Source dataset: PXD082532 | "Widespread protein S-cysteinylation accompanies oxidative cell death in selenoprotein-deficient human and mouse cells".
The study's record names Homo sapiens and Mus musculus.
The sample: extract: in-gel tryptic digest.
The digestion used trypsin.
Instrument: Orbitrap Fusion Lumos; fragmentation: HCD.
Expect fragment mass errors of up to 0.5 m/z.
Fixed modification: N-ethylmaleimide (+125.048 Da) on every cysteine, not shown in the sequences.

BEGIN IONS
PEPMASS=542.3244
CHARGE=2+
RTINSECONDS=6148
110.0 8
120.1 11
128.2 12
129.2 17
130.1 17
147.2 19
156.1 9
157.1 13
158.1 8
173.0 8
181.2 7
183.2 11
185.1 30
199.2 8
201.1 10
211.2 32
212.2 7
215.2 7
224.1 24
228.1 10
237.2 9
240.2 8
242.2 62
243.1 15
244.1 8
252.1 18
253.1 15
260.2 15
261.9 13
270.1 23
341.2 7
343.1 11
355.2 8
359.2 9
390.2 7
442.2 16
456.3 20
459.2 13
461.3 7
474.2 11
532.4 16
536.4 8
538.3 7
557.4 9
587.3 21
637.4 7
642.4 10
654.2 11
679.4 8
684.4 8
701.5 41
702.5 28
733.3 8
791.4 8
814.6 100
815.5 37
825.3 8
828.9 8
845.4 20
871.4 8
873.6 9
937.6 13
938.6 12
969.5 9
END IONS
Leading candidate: [Acetyl]-NLLNLDVIK
Conf.: very likely, 90%
Modified residues: acetylation on the N-terminus
Chemical formula: C49H86N12O15
Precursor mass error: +0.6 ppm
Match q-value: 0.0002
Precursor neutral mass: 1082.634 Da
Fragment assignments: 147.2 -> y1 | 260.2 -> y2 | 359.2 -> y3 | 474.2 -> y4 | 587.3 -> y5 | 701.5 -> y6 | 814.6 -> y7 | 157.1 -> b1 | 270.1 -> b2 | 937.6 -> b8 | 130.1 -> y1-NH3 | 341.2 -> y3-H2O | 456.3 -> y4-H2O | 252.1 -> b2-H2O | 242.2 -> a2 | 355.2 -> a3 | 129.2 -> y1-H2O or a1 | 815.5 -> y7 iso1